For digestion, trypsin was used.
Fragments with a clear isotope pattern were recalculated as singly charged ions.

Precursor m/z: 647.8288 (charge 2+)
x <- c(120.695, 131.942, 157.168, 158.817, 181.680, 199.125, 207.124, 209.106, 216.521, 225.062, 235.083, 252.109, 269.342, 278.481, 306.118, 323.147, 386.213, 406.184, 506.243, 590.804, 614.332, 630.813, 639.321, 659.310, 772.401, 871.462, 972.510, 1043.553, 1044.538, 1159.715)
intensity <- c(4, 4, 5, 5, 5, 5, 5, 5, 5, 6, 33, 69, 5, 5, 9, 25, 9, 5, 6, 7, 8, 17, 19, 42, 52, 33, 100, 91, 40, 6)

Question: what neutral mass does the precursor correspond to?
In daltons, 1293.643, from (m/z − 1.00728) × 2.

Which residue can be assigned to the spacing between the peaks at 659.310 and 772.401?
The residue mass of leucine or isoleucine (L/I) is 113.084, which matches the gap of 113.091.

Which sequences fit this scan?
NHATVIGSEPNR
Conf.: 99%

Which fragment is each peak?
b2-NH3	235.083
b2	252.109
b3-NH3	306.118
b3	323.147
y3	386.213
b4-H2O	406.184
b5-NH3	506.243
y11^2+	590.804
parent-NH3^2+	639.321
y6	659.310
y7	772.401
y8	871.462
y9	972.510
y10	1043.553